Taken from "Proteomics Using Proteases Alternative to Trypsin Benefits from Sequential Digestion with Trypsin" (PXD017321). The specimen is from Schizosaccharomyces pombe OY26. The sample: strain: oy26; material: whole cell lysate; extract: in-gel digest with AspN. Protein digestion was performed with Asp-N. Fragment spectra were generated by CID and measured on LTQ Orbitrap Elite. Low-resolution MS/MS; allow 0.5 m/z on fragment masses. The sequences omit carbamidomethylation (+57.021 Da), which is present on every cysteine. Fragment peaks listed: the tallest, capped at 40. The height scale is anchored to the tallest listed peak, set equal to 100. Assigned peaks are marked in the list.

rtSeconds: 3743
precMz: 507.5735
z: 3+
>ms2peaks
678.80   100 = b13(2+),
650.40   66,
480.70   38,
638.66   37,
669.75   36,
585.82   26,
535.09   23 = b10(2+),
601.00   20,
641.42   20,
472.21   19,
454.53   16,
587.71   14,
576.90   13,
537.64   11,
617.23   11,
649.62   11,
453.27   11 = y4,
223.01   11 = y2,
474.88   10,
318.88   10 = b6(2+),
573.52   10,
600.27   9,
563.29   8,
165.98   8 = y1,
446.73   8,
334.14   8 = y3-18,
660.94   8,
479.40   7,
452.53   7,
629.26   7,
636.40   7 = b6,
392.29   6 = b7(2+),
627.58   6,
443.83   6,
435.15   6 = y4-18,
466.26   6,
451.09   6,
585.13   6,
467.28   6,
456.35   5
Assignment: DGKHVVFGEVTEGM[+15.9949] (confidence 0.99)
PTMs: oxidation on M14; Chemical formula: C65H101N17O23S; Intensity explained: 29%; Stretches of unproven order: D1-V6, G8-V10, T11-E12